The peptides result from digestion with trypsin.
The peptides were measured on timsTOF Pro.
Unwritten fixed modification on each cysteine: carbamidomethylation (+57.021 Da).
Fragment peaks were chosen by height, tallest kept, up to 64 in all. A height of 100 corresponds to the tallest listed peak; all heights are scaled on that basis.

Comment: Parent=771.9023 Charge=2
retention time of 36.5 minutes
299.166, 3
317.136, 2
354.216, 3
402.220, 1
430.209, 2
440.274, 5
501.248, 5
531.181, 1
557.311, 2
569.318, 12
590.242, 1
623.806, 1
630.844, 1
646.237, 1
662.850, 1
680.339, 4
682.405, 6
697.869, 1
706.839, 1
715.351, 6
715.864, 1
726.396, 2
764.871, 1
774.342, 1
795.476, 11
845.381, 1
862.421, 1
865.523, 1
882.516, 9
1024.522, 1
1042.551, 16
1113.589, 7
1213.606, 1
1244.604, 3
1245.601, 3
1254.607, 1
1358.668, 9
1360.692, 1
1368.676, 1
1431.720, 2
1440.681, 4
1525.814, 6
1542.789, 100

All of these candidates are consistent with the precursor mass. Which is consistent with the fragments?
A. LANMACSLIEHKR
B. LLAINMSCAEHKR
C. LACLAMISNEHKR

Option: A; peptide: LANMACSLIEHKR.

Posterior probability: 0.99
Peak labels:
mz,ion
299.17,b3
402.22,a4
430.21,b4
440.27,y3
501.25,b5
569.32,y4
682.41,y5
706.84,y12-NH3++
715.35,y12++
795.48,y6
882.52,y7
1024.52,y8-H2O
1042.55,y8
1113.59,y9
1244.60,y10
1245.60,y10 iso1
1358.67,y11
1368.68,b12
1542.79,p